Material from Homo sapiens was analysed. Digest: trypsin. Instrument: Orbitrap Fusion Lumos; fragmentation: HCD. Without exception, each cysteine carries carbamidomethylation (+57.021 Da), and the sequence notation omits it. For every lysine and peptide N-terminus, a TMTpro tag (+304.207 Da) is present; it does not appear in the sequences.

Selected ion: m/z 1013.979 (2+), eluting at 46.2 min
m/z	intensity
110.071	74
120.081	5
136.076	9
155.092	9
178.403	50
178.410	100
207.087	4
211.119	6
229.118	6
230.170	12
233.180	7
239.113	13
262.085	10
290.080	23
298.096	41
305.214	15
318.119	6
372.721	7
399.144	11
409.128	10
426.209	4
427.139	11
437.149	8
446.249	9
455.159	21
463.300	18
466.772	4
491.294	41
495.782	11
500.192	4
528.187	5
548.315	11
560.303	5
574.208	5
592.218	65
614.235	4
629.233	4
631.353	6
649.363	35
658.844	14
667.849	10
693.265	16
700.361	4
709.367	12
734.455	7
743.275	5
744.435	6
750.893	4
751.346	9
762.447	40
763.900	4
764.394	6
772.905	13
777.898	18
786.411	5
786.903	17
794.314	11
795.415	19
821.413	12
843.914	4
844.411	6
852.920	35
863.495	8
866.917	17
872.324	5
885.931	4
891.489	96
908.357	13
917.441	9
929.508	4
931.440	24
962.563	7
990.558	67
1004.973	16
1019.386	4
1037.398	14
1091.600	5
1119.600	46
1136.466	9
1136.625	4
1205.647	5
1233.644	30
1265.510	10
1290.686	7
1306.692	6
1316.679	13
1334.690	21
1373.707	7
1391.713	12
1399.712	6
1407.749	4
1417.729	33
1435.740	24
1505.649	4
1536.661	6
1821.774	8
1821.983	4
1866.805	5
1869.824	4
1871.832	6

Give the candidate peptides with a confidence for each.
WGTIEVENTTHCEF
Conf.: very high

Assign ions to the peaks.
110.071: Imm-H
120.081: Imm-F
211.119: int TH-CO
229.118: int EV
239.113: int TH
262.085: int CE-CO
290.080: int CE
298.096: int HC
305.214: cleaved tag
399.144: int THC
409.128: int HCE-H2O
427.139: int HCE
437.149: y3-H2O
455.159: y3
463.300: a1
491.294: b1
500.192: int TTHC
528.187: int THCE
548.315: b2
574.208: y4-H2O
592.218: y4
631.353: b3-H2O
649.363: b3
693.265: y5
734.455: a4
744.435: b4-H2O
762.447: b4
777.898: b11-H2O^2
786.903: b11^2
794.314: y6
863.495: a5
866.917: b12^2
891.489: b5
908.357: y7
931.440: b13^2
962.563: a6
990.558: b6
1004.973: precursor-H2O^2
1019.386: y8-H2O
1037.398: y8
1091.600: a7
1119.600: b7
1136.466: y9
1205.647: a8
1233.644: b8
1265.510: y10
1306.692: a9
1316.679: b9-H2O
1334.690: b9
1407.749: a10
1417.729: b10-H2O
1435.740: b10
1536.661: y13

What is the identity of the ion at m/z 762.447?
What appears at m/z 762.447 is b4, namely the first 4 residues (WGTI), charge 1+.

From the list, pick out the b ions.
b1, b2, b3, b4, b5, b6, b7, b8, b9, b10, b11, b12 and b13.

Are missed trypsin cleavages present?
No missed cleavages.

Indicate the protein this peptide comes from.
Septin-9 (SEPTIN9, Q9UHD8), residues 520 to 533.